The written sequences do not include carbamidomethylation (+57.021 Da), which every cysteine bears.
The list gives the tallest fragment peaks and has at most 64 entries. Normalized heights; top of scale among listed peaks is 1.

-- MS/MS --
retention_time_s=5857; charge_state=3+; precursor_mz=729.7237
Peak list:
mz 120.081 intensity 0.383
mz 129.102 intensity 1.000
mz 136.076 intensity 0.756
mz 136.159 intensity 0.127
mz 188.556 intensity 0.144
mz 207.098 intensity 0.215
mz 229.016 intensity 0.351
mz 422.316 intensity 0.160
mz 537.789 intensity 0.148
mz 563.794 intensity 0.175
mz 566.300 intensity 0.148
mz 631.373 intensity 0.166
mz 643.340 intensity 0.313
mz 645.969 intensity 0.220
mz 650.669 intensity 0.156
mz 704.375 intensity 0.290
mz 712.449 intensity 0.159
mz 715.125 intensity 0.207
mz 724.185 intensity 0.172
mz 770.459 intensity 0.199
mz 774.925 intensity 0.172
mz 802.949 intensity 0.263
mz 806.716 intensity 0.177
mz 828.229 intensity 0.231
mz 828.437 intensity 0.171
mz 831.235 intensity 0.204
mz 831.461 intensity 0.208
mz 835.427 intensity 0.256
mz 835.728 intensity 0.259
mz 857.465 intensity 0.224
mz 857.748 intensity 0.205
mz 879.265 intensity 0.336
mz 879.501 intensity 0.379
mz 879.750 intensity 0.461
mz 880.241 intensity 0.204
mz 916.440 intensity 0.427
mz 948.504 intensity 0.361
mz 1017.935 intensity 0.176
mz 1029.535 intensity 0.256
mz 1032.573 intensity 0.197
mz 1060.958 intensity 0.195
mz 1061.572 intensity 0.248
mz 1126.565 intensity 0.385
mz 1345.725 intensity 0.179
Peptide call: KDSYIEVLLPLGSEPELRE
Conf.: probable
Modified residues: none
Calculated monoisotopic mass: 2186.1471 Da
Intensity explained: 27%
Backbone bonds with an ion: 6 of 18
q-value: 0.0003
Organism: Homo sapiens
Precursor neutral mass: 2186.149 Da
Order taken from the database: K1-V7, G12-E14, P15-E19
Explained peaks: 136.08 = Imm-Y, 563.79 = y10 2+, 643.34 = y5, 835.43 = b7, 916.44 = y8, 948.50 = b8, 1029.54 = y9, 1061.57 = b9, 1126.57 = y10

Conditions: The biological material was derived from Homo sapiens. Experimental condition: material: frontal cortex; clinical group: Alzheimer's disease. Digestion protease: Lys-N. Tandem mass spectra were obtained on Orbitrap Eclipse by means of HCD fragmentation.